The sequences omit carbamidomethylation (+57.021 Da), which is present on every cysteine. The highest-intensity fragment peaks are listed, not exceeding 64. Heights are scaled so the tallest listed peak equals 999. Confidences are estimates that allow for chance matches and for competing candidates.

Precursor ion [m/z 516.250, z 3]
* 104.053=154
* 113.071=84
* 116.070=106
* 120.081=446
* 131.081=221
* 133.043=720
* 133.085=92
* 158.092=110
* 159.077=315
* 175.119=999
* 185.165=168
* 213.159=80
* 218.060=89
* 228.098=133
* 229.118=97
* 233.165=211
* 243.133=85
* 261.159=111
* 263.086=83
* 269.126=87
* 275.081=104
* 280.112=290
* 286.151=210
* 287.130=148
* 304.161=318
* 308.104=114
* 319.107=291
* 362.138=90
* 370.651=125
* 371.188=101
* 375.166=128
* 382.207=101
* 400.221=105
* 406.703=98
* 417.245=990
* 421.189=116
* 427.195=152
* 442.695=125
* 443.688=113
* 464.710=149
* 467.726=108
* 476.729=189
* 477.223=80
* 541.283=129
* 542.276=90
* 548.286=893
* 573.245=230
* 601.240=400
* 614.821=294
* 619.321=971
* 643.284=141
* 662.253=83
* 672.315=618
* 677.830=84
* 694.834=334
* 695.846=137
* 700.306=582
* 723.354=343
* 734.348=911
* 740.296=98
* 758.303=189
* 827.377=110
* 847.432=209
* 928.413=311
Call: not identified

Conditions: The study's record names Mus musculus and Rattus norvegicus. The protease here was trypsin.